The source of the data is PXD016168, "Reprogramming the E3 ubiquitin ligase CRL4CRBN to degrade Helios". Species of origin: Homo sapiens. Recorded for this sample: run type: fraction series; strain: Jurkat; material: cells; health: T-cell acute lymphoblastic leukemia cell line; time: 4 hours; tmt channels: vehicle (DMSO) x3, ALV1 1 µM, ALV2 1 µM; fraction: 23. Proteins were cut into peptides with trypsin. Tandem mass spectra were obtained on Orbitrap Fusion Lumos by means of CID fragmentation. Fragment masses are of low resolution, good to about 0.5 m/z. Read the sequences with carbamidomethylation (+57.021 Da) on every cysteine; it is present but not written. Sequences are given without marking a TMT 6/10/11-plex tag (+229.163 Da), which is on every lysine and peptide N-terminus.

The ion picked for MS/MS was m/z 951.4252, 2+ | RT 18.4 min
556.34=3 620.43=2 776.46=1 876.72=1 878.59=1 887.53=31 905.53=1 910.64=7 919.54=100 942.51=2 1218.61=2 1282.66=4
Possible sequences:
  M(+15.99)QDTM(+15.99)EENSESALR [0.60]
Precursor neutral mass: 1900.836 Da
Fragment ions:
ion	m/z
y(8)-H2O	887.53
y(11)	1282.66
b(3)	620.43